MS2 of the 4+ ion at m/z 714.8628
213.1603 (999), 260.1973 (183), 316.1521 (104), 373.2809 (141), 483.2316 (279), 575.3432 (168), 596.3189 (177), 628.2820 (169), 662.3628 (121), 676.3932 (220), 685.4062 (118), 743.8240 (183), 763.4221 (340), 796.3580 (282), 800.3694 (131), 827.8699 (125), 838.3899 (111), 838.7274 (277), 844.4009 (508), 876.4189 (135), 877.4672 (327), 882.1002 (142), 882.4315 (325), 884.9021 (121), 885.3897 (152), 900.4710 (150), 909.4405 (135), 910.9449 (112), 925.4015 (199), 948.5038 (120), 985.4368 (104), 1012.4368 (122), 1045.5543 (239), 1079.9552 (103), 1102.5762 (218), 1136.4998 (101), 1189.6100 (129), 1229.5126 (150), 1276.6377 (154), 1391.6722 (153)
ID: LVIPNRDPTDESKDSSGPANSTSDLLK, 0.99
Theoretical neutral mass: 2855.4149 Da
Precursor mass error: +2.5 ppm
Intensity explained: 59%
Order not shown by the fragments: L1-V2, P4-K13, S23-D24, L26-K27
Marked peaks: 213.1603 is b2, 844.4009 is y24 3+, 763.4221 is y7, 877.4672 is y8, 882.4315 is y25 3+ M+1, 483.2316 is internal PNRD, 1045.5543 is y10, 676.3932 is y6, 1102.5762 is y11, 260.1973 is y2, 575.3432 is y5, 1276.6377 is y13, 1391.6722 is y14, 882.1002 is y25 3+, 373.2809 is y3, 1189.6100 is y12, 948.5038 is y9, 316.1521 is internal SDL

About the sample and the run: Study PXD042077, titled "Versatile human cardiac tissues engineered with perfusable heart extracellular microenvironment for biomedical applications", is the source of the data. Species: Sus scrofa domesticus. Sample conditions: material: decellularized heart extracellular matrix hydrogel. Protein digestion was performed with trypsin. Spectra from Q Exactive HF, fragmentation method HCD.